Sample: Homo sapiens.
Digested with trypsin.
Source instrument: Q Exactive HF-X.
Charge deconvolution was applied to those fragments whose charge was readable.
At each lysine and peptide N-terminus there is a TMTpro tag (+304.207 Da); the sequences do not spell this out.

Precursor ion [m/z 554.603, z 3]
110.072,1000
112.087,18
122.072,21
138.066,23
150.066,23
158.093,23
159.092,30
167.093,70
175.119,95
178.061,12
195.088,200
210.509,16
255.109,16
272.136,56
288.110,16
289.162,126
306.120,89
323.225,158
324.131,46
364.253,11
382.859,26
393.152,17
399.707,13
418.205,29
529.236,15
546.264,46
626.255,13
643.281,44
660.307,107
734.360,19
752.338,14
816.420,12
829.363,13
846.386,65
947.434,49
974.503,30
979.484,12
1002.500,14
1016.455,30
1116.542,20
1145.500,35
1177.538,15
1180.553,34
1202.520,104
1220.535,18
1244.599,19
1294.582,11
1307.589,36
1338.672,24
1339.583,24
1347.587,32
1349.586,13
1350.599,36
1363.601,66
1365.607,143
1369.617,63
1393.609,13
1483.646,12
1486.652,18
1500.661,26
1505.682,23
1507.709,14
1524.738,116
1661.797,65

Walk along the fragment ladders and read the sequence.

Taking the precursor at m/z 554.603 with its charge of 3+, we get a neutral mass of 1660.787 Da.

y series, read from the C-terminus, beginning at water plus a proton (19.018):
y1 175.119: +156.101 = R
y2 289.162: +114.043 = N
y3 418.205: +129.043 = E
y4 546.264: +128.059 = Q
y5 660.307: +114.043 = N
y6 846.386: +186.079 = W
y7 947.434: +101.048 = T
y? 1220.535: +273.101 = a mass that would fit S + W
Gap from the last y ion to MH+: 441.26 = H with the terminal +304.21

The b series goes from the N-terminus, and its starting value is a proton (1.007):
b? 816.420: +815.413 = an open gap
b? 1002.500: +186.080 = W
b? 1116.542: +114.042 = N
b? 1244.599: +128.057 = Q
Subtracting water and the last b ion from MH+: 399.18 = an open gap

Combined: H(273.101 Da)TWNQENR. These steps give only the mass of each gap.

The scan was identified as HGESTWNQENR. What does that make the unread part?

273.101 Da is GES, whose residues add up to 273.096.
The whole peptide comes to 1660.788 Da, against 1660.787 measured.

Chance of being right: 99%
Peak assignments:
- 175.119: y1
- 289.162: y2
- 418.205: y3
- 546.264: y4
- 660.307: y5
- 846.386: y6
- 947.434: y7
- 1220.535: y10
- 816.420: b5
- 1002.500: b6
- 1116.542: b7
- 1244.599: b8
- 158.093: y1-NH3
- 272.136: y2-NH3
- 529.236: y4-NH3
- 643.281: y5-NH3
- 829.363: y6-NH3
- 1016.455: y8-H2O
- 1145.500: y9-H2O
- 1202.520: y10-H2O
- 399.707: b5-H2O++
- 974.503: a6
- 1661.797: prec
- 110.072: immonium H
- 112.087: immonium R-NH3
- 159.092: immonium W